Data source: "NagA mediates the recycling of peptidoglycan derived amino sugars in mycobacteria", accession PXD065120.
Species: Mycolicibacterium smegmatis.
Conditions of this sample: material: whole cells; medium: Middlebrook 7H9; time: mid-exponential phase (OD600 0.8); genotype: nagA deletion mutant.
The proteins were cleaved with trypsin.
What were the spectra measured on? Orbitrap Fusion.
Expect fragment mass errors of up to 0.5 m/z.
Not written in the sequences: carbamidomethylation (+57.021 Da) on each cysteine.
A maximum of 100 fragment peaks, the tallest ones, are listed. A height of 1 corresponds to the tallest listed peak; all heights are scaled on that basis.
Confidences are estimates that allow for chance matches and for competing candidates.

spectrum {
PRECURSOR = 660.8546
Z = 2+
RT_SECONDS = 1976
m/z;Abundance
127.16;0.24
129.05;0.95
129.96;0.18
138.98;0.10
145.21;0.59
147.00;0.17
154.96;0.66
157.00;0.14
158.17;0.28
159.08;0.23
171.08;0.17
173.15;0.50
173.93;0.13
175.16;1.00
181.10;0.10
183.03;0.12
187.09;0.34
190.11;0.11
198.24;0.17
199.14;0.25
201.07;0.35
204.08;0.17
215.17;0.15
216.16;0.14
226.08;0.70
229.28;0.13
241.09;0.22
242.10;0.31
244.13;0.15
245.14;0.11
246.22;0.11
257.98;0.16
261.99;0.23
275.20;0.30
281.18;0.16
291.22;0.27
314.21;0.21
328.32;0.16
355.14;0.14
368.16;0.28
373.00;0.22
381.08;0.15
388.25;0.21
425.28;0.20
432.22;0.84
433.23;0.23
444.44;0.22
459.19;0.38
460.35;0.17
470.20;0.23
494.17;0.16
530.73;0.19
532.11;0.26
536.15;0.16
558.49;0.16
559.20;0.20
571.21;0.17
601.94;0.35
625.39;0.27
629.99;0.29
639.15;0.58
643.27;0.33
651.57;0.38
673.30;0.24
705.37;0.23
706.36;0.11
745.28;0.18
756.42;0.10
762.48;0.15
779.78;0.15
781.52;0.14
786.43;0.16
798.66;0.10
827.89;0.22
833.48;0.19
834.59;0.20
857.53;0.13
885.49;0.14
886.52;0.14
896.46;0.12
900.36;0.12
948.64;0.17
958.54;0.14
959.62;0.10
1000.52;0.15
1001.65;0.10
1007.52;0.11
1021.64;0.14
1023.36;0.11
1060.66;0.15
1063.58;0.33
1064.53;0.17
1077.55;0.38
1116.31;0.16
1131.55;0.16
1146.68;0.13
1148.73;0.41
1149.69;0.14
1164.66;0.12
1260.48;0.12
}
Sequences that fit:
1. TRTEANIVNFR [99%]
Mods: none
Calculated monoisotopic mass: 1319.6946 Da
Precursor error: +0.0 ppm
Bonds covered: 7 of 10
Protein's organism: Mycolicibacterium smegmatis
Neutral mass: 1319.695 Da
Residues the ladder does not order: T1-R2, T3-E4, N9-F10
What each peak is: y1 at 175.16, b2-NH3 at 241.09, b2 at 257.98, b4-H2O at 470.20, b5 at 559.20, prec-H2O++ at 651.57, b6 at 673.30, y6 at 762.48, b7 at 786.43, y7 at 833.48, b8 at 885.49, y9 at 1063.58, y9 isotope at 1064.53, b10 at 1146.68